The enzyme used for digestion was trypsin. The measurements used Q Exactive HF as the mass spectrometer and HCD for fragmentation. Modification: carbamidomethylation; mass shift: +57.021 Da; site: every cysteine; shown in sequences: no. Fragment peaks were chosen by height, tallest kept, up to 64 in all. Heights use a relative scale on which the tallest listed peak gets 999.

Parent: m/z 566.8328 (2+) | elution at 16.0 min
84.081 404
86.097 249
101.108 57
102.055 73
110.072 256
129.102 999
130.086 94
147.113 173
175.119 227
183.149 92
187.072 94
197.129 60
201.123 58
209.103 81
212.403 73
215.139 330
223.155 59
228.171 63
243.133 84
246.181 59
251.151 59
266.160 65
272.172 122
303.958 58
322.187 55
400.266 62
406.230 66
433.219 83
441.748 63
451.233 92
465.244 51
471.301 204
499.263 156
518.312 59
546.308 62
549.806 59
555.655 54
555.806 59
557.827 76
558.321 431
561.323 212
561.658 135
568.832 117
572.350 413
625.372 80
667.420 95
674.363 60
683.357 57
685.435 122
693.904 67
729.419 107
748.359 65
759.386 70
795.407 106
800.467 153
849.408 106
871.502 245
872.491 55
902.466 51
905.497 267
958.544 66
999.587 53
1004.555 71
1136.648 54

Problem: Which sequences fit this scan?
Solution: KVTDDISKVK
Match confidence: high

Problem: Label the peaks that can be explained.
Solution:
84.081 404 imm K-NH3
86.097 249 imm L/I
101.108 57 a1
102.055 73 unassigned
110.072 256 unassigned
129.102 999 y1-H2O
130.086 94 y1-NH3
147.113 173 y1
175.119 227 unassigned
183.149 92 unassigned
187.072 94 unassigned
197.129 60 unassigned
201.123 58 unassigned
209.103 81 unassigned
212.403 73 unassigned
215.139 330 unassigned
223.155 59 unassigned
228.171 63 b2
243.133 84 unassigned
246.181 59 y2
251.151 59 unassigned
266.160 65 unassigned
272.172 122 unassigned
303.958 58 unassigned
322.187 55 unassigned
400.266 62 unassigned
406.230 66 unassigned
433.219 83 unassigned
441.748 63 unassigned
451.233 92 unassigned
465.244 51 unassigned
471.301 204 unassigned
499.263 156 unassigned
518.312 59 unassigned
546.308 62 unassigned
549.806 59 unassigned
555.655 54 unassigned
555.806 59 unassigned
557.827 76 precursor-H2O^2
558.321 431 precursor-NH3^2
561.323 212 unassigned
561.658 135 unassigned
568.832 117 unassigned
572.350 413 unassigned
625.372 80 unassigned
667.420 95 unassigned
674.363 60 unassigned
683.357 57 unassigned
685.435 122 unassigned
693.904 67 unassigned
729.419 107 unassigned
748.359 65 unassigned
759.386 70 b7
795.407 106 unassigned
800.467 153 unassigned
849.408 106 unassigned
871.502 245 unassigned
872.491 55 unassigned
902.466 51 unassigned
905.497 267 y8
958.544 66 unassigned
999.587 53 unassigned
1004.555 71 y9
1136.648 54 unassigned
Probable second peptide in the scan: ELAHIHKADITAKPR, charge 3, m/z 567.33; its peaks: y1 175.119, b2 243.133, y2 272.172, y3 400.266, b4 451.233, y4 471.301, y5 572.350, y6 685.435, y8 871.502, y9 999.587, y10 1136.648